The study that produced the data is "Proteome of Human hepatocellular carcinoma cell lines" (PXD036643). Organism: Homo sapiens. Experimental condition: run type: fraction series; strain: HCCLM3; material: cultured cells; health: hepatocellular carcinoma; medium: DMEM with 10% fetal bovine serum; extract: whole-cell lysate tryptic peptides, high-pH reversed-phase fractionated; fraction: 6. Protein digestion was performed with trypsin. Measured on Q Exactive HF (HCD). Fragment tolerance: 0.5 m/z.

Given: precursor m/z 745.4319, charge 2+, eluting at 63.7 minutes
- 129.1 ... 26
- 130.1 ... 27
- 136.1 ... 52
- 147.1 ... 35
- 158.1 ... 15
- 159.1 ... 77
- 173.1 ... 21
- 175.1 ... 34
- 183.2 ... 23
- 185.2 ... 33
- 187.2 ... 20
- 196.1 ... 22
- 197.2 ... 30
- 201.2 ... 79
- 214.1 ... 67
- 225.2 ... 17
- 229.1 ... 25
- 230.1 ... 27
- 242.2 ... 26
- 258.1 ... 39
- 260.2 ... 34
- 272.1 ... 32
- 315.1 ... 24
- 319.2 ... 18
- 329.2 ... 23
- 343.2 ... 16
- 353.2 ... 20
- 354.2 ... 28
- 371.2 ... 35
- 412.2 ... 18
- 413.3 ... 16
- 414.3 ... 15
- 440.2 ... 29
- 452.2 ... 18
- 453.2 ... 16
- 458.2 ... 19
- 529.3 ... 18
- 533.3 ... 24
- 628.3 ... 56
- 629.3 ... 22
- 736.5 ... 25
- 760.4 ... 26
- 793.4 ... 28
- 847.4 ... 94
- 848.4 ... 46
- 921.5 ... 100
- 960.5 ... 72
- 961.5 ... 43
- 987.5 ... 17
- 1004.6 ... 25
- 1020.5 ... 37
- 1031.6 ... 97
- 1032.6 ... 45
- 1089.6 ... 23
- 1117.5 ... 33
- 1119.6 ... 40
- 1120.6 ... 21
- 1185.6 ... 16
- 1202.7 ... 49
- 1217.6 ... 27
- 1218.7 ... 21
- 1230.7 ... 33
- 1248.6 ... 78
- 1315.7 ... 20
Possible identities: {"AEAVRPHSALLAVR": 0.75, "AEAVKGPVPAAPARR": 0.15}
Measured neutral mass: 1488.849 Da
Fragment annotation (first sequence): y(1)-NH3 = 158.1, a(2) = 173.1, y(1) = 175.1, b(2)-H2O = 183.2, b(2) = 201.2, b(3) = 272.1, a(4) = 343.2, b(4)-H2O = 353.2, b(4)-NH3 = 354.2, b(4) = 371.2, y(4) = 458.2, prec-H2O++ = 736.5, a(10) = 1004.6, y(10) = 1119.6, y(10) 13C = 1120.6, y(11) = 1218.7, b(13) = 1315.7